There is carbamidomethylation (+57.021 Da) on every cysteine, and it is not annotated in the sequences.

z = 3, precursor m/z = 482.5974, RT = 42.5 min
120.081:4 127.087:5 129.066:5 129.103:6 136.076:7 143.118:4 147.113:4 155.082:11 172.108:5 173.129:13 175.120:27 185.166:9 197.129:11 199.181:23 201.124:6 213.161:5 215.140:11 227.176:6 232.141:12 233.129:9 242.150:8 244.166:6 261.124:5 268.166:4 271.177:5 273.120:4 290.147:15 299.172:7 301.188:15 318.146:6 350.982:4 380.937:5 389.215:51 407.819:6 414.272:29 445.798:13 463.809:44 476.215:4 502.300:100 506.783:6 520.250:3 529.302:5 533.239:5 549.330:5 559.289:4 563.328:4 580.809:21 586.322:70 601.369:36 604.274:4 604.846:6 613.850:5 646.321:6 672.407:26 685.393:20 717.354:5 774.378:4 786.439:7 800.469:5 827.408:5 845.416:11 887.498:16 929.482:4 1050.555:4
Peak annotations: 175.12 is y1 +R, 290.15 is y2 +D, 389.22 is y3 +V, 502.30 is y4 +L, 601.37 is y5 +V, 301.19 is y5(2+), 672.41 is y6 +A, 800.47 is y7 +Q, 887.50 is y8 +S, 1050.56 is y9 +Y, 129.07 is b2 +GA, 242.15 is b3 +I, 299.17 is b4 +G, 559.29 is b6 +PY, 646.32 is b7 +S, 774.38 is b8 +Q, 845.42 is b9 +A, 273.12 is y2-NH3, 827.41 is b9-H2O, 271.18 is a4, 127.09 is int GP-CO, 155.08 is int GP, 185.17 is int VL-CO, 213.16 is int VL, 233.13 is int PY-CO, 261.12 is int PY, 268.17 is int IGP, 318.15 is int GPY, 476.22 is int PYSQ, 136.08 is imm(Y)
Proposed peptide: GAIGPYSQAVLVDR, near certain, 99%
Elemental formula: C64H104N18O20
Mass error: +2.0 ppm
Bond coverage: 12 of 13
Organism: Homo sapiens
Observed mass: 1444.770 Da
Residues the ladder does not order: G1-A2

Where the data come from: The biological material was derived from Homo sapiens. Fragmentation = HCD.